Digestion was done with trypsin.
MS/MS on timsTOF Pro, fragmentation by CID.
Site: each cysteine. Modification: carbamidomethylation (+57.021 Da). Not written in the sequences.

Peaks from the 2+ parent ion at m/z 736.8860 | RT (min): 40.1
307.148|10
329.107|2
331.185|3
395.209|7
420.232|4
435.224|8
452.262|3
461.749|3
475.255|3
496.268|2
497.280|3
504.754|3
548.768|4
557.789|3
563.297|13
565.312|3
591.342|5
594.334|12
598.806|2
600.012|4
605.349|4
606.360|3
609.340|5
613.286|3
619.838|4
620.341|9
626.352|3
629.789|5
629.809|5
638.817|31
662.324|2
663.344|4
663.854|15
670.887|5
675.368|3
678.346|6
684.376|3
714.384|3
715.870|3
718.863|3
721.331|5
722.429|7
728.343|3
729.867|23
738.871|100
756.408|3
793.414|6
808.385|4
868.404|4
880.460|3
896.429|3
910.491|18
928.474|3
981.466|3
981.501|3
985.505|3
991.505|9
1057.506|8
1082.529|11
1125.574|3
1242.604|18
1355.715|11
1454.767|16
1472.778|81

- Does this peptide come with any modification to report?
  Nope.

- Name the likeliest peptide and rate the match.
  FSLSQGMKPHELV, confident, 99%

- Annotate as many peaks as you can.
  435.224 is b_4; 497.280 is y_4; 548.768 is b_10-NH3++; 563.297 is y_10++; 594.334 is y_5; 613.286 is b_11-NH3++; 619.838 is y_11++; 663.344 is y_12++; 678.346 is b_12++; 722.429 is y_6; 910.491 is y_8; 1125.574 is y_10; 1242.604 is b_11; 1355.715 is b_12; 1472.778 is p

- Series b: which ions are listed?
  b4, b11 and b12.

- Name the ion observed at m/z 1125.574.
  Peak m/z 1125.574 -> y_10: the last 10 residues (SQGMKPHELV), charge 1+.

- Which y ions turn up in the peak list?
  y4, y5, y6, y8, y10, y11 and y12.